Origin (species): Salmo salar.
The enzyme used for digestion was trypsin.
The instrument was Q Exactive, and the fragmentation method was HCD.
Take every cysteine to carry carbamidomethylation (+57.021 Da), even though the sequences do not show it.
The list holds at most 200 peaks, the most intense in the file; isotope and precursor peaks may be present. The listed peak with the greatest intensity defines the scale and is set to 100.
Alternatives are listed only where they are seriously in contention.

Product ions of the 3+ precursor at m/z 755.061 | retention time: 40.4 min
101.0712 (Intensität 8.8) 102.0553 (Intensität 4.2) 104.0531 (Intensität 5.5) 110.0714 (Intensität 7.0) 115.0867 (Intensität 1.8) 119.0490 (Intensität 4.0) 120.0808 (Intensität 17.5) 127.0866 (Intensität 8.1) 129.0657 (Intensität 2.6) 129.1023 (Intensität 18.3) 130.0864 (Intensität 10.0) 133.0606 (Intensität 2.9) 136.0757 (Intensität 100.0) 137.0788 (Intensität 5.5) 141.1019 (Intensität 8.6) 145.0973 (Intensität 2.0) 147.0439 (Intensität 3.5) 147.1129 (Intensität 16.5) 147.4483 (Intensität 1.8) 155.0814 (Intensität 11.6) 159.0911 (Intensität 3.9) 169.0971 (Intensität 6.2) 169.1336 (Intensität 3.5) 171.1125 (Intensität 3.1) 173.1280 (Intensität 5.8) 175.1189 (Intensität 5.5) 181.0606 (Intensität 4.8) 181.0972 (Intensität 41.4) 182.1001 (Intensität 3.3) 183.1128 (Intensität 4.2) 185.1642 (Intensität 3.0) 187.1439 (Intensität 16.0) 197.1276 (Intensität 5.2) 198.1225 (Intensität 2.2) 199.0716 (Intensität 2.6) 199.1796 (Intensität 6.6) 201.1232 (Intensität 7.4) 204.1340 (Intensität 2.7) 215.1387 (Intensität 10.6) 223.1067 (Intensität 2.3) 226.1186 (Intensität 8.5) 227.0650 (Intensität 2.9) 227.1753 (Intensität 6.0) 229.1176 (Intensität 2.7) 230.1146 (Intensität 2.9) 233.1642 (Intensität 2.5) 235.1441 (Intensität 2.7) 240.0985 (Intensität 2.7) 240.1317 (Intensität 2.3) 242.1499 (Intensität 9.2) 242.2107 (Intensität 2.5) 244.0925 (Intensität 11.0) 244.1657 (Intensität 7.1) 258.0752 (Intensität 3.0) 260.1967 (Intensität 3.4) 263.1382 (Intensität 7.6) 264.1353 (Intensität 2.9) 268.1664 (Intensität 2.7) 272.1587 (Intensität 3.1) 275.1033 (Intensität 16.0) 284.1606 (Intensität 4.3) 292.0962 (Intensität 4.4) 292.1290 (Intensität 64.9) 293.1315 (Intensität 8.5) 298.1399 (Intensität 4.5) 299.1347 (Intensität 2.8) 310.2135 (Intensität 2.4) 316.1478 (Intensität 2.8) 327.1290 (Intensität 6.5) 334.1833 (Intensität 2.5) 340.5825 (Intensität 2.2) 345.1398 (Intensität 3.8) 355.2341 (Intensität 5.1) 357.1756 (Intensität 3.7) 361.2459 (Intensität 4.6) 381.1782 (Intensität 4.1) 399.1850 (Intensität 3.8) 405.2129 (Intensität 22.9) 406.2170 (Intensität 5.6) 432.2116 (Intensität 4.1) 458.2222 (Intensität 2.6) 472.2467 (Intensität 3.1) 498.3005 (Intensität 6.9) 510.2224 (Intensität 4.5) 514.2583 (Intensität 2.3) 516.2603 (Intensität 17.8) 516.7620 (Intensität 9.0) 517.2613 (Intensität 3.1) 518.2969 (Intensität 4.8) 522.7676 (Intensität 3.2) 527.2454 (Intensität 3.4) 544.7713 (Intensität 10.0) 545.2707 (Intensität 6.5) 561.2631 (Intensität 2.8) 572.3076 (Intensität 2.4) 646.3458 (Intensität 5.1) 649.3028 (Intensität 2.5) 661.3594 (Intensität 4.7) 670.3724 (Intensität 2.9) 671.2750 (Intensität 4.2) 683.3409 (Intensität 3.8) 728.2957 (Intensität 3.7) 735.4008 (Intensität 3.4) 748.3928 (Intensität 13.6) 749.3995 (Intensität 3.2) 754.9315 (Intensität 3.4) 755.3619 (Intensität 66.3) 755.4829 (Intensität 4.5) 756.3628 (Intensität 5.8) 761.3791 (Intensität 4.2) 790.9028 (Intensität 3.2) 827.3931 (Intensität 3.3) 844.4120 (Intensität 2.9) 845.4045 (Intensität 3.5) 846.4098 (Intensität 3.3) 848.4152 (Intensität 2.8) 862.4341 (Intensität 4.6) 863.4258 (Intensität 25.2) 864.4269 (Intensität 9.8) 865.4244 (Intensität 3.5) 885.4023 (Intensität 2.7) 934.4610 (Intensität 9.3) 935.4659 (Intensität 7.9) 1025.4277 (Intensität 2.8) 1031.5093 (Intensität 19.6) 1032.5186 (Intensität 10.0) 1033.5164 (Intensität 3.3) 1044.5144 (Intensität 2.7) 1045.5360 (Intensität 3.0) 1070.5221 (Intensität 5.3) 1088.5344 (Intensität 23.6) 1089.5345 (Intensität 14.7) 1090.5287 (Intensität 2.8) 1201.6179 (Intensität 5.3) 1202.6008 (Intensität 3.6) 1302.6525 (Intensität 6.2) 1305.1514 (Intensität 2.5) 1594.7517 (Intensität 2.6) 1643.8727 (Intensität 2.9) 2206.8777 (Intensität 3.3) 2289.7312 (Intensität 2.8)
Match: YQLLQDTVTLGPAN[+0.9840]SYHTLK
Posterior probability: 0.99
Not ruled out: none
Molecular formula: C102H159N25O33; Explained intensity: 68%; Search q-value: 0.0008; Protein: Venom factor isoform X1 (LOC106592053, A0ABM3DZ83); Residues: 109-128; Organism: Salmo salar; Residues whose order the peaks leave open: Y1-Q2
Assignments: 101.0712 imm(Q), 110.0714 imm(H), 127.0866 internal GP-CO, 129.1023 y1-H2O, 130.0864 y1-NH3, 136.0757 imm(Y), 137.0788 imm(Y) iso1, 141.1019 internal PA-CO, 147.1129 y1, 155.0814 internal GP, 169.0971 internal PA, 171.1125 internal LG, 173.1280 internal TV-CO, 183.1128 internal TV-H2O, 187.1439 internal TL-CO, 197.1276 internal TL-H2O, 199.1796 internal LL-CO, 201.1232 internal TV, 215.1387 internal TL, 226.1186 internal GPA, 227.1753 internal LL, 242.1499 internal QL, 244.0925 internal QD, 260.1967 y2, 264.1353 a2, 268.1664 internal LGP, 272.1587 internal TLG, 275.1033 b2-NH3, 292.1290 b2, 293.1315 b2 iso1, 298.1399 internal DTV-H2O, 316.1478 internal DTV, 327.1290 internal QDT-H2O, 345.1398 internal QDT, 355.2341 internal QLL, 357.1756 internal LQD, 361.2459 y3, 405.2129 b3, 406.2170 b3 iso1, 432.2116 y7²⁺, 458.2222 internal LQDT, 498.3005 y4, 516.2603 y9²⁺, 516.7620 y9²⁺ iso1, 517.2613 y9²⁺ iso2, 518.2969 b4, 544.7713 y10²⁺, 545.2707 y10²⁺ iso1, 646.3458 b5, 661.3594 y5, 671.2750 internal PAN[+0.9840]SYH, 748.3928 y6, 749.3995 y6 iso1, 761.3791 b6, 844.4120 b7-H2O, 845.4045 b7-NH3, 846.4098 b7-NH3 iso1, 862.4341 b7, 863.4258 y7, 864.4269 y7 iso1, 865.4244 y7 iso2, 934.4610 y8, 935.4659 y8 iso1, 1031.5093 y9, 1032.5186 y9 iso1, 1033.5164 y9 iso2, 1070.5221 y10-H2O, 1088.5344 y10, 1089.5345 y10 iso1, 1090.5287 y10 iso2, 1201.6179 y11, 1302.6525 y12